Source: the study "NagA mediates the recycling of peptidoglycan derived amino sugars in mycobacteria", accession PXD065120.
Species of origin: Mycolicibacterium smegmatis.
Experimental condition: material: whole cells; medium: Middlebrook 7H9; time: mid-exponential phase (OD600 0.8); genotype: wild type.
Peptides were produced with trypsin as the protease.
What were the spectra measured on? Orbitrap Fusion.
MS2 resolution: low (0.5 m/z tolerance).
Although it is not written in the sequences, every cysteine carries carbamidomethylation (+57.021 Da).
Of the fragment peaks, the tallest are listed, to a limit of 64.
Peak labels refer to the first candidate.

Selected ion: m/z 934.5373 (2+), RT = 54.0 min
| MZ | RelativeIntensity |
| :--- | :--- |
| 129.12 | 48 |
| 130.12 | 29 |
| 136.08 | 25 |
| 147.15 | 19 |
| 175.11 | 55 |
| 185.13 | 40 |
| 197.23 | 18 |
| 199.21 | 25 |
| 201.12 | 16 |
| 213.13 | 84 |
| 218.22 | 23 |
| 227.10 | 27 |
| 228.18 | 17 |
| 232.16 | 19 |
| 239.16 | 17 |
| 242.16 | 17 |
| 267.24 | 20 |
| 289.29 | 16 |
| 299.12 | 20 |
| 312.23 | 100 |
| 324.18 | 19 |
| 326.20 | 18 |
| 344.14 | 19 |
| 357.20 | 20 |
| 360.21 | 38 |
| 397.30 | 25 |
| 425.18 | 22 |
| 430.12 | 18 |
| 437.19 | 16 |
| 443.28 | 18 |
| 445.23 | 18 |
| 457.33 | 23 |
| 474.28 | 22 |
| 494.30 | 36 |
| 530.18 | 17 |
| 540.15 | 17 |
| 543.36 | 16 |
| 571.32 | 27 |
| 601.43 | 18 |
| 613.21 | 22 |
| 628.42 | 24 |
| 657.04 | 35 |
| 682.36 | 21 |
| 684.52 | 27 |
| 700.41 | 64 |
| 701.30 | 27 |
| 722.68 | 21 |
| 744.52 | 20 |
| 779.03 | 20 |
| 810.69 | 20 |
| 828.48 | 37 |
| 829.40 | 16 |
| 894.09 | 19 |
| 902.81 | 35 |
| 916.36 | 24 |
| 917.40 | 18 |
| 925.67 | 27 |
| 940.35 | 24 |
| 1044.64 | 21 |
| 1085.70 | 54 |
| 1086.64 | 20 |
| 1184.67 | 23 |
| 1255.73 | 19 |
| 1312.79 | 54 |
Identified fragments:
  147.15 y1
  218.22 y2
  289.29 y3
  474.28 y5
  700.41 y7
  828.48 y8
  1085.70 y11
  543.36 y11^2
  1184.67 y12
  1255.73 y13
  628.42 y13^2
  1312.79 y14
  657.04 y14^2
  722.68 y15^2
  779.03 y16^2
  213.13 b2
  312.23 b3
  684.52 b7
  129.12 y1-18
  201.12 y2-17
  457.33 y5-17
  682.36 y7-18
  185.13 a2
  397.30 a4
  925.67 precursor-18^2
  701.30 y7+i
  829.40 y8+i
  1086.64 y11+i
Sequence: IVVLMGAVGTVKPEGQAAK (prob. 99%)
Modifications: none
Chemical formula: C83H146N22O24S
Calculated mass: 1867.0601 Da
Precursor mass error: -0.0 ppm
Share of listed intensity explained: 53%
Cleavages seen: 13 of 18
Source protein: Bbc-1 (MSMEI_1315, I7FFZ0)
Location: 343-361
Organism: Mycolicibacterium smegmatis
Precursor neutral mass: 1867.060 Da